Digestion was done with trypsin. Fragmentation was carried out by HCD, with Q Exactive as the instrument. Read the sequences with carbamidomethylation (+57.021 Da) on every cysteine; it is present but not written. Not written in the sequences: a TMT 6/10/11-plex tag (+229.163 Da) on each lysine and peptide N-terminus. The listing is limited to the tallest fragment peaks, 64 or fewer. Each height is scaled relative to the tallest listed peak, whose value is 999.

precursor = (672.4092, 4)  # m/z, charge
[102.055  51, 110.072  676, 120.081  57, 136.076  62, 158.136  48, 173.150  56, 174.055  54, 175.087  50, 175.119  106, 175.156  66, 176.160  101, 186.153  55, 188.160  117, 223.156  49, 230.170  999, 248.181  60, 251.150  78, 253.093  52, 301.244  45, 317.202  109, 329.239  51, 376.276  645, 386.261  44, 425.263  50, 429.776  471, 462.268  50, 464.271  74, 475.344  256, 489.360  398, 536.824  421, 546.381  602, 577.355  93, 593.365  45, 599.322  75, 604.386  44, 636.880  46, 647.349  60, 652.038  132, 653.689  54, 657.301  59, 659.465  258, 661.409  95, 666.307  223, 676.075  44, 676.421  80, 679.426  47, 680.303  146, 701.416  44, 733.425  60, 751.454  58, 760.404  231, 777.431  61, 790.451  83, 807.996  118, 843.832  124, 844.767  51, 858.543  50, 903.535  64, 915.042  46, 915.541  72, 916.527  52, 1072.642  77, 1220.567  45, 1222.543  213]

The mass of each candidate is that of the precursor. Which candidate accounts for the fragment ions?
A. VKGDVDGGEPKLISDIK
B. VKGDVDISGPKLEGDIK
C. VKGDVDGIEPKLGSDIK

B, namely VKGDVDISGPKLEGDIK.

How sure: 99%
Fragment annotation:
376.276: y_1
489.360: y_2
604.386: y_3
661.409: y_4
790.451: y_5
903.535: y_6
679.426: y_8^2
751.454: y_10^2
807.996: y_11^2
915.042: y_13^2
329.239: b_1
858.543: b_4
429.776: b_4^2
1072.642: b_6
536.824: b_6^2
593.365: b_7^2
636.880: b_8^2
676.075: b_13^3
733.425: b_15^3
301.244: a_1
102.055: imm(E)
230.170: tag ion
915.541: y_13^2 isotope